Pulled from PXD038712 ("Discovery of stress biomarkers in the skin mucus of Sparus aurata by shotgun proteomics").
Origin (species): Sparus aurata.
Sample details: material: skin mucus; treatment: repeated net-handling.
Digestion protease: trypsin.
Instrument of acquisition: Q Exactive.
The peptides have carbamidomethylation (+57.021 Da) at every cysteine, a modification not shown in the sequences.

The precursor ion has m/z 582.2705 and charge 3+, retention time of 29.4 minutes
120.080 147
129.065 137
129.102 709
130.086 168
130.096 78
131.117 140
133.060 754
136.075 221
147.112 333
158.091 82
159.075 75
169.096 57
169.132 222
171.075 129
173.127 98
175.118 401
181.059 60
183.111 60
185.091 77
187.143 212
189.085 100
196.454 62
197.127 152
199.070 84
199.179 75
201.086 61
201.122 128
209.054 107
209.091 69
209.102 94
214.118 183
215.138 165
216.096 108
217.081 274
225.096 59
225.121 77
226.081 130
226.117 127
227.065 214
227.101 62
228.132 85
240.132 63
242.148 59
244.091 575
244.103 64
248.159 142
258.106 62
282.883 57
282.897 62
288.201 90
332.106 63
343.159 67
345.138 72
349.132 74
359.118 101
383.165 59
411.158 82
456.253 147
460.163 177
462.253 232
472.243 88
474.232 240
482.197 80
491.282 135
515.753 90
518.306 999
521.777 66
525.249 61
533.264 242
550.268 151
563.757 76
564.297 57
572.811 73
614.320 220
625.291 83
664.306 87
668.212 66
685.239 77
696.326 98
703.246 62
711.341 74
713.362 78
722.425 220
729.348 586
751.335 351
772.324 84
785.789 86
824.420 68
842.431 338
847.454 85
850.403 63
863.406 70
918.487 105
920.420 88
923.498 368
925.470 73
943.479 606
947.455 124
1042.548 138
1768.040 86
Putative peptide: DQTDDQVTIDSAHATK, very high
Chemical formula: C70H113N21O31; Calculated mass: 1743.7911 Da; Error: -0.8 ppm; Backbone bonds with an ion: 11 of 15; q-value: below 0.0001; From protein: Isocitrate dehydrogenase [NADP] (IDH2, A0A671XGY4); Measured neutral mass: 1743.790 Da
Annotated peaks:
ion	m/z
y1	147.112
y2	248.159
y4	456.253
y6	614.320
y7	729.348
y8	842.431
y9	943.479
y9^2+	472.243
y10	1042.548
y10^2+	521.777
b2	244.091
b3	345.138
b4	460.163
b6	703.246
y1-18	129.102
y1-17	130.086
y7-18	711.341
y8-18	824.420
y9-18	925.470
b2-18	226.081
b2-17	227.065
b6-18	685.239
a2	216.096
int(TDD)	332.106
int(DQV)	343.159
int(DDQ)	359.118
int(DSAH)	411.158